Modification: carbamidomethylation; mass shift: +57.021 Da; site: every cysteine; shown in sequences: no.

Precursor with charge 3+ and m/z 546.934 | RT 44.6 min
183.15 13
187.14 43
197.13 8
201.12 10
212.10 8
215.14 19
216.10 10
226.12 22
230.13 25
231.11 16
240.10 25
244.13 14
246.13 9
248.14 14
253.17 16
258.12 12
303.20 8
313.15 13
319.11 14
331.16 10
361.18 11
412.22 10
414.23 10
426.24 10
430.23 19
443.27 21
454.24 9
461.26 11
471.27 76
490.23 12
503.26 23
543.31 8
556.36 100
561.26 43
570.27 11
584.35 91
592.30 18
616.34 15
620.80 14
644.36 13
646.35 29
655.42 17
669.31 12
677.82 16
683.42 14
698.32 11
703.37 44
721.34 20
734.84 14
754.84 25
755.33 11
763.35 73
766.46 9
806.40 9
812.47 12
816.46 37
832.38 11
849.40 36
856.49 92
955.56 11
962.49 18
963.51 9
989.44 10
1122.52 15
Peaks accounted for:
461.26: y3-17
570.27: y8(2+)
592.30: y4-17
620.80: y9(2+)
669.31: y10-17(2+)
677.82: y10(2+)
721.34: y5-17
734.84: y11(2+)
754.84: y12-17(2+)
763.35: y12(2+)
849.40: y6-17
962.49: y7-17
1122.52: y8-17
Candidate: IGNNTCIQEMFRR
Estimated confidence: 90%
Modified residues: only the fixed ones; Chemical formula: C67H111N23O21S2; Bond coverage: 5 of 12; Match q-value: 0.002; Order taken from the database: C6-R13

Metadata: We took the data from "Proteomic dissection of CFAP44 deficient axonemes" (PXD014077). The sample originates from Leishmania mexicana MHOM/GT/2001/U1103. The proteins were cleaved with trypsin. Setup: Q Exactive, HCD.